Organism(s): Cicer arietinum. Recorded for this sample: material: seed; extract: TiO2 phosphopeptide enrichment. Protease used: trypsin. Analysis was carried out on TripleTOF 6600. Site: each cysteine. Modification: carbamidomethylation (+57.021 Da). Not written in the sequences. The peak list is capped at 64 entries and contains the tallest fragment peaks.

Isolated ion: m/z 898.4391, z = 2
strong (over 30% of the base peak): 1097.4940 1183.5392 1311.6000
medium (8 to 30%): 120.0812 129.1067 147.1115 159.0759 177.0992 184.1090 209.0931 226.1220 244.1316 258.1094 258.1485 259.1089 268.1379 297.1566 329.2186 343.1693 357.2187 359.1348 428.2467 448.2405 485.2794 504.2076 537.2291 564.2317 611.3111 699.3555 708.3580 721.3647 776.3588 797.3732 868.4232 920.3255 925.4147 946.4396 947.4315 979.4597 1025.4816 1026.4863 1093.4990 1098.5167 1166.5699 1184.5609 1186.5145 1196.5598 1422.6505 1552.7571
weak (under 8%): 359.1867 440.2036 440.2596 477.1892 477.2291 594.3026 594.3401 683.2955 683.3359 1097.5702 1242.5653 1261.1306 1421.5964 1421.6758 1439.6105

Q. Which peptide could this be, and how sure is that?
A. DKIQDVATGAGEYTAEK
P(correct): 99%

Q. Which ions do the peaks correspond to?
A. 147.1115 y1, 448.2405 y4, 611.3111 y5, 797.3732 y7, 925.4147 y9, 1026.4863 y10, 1097.4940 y11, 1196.5598 y12, 1311.6000 y13, 1552.7571 y15, 244.1316 b2, 357.2187 b3, 485.2794 b4, 699.3555 b6, 258.1485 y2-18, 1421.6758 y14-18, 1422.6505 y14-17, 226.1220 b2-18, 329.2186 a3, 258.1094 internal-AGE

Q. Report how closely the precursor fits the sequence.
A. The m/z should be 898.4391 in theory, so the error is 0.0 ppm.

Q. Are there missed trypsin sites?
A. 1 found, after K2.

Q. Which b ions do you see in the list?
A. b2, b3, b4 and b6.

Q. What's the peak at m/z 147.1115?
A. The peak at m/z 147.1115 is y1: the last residue (K), charge 1+.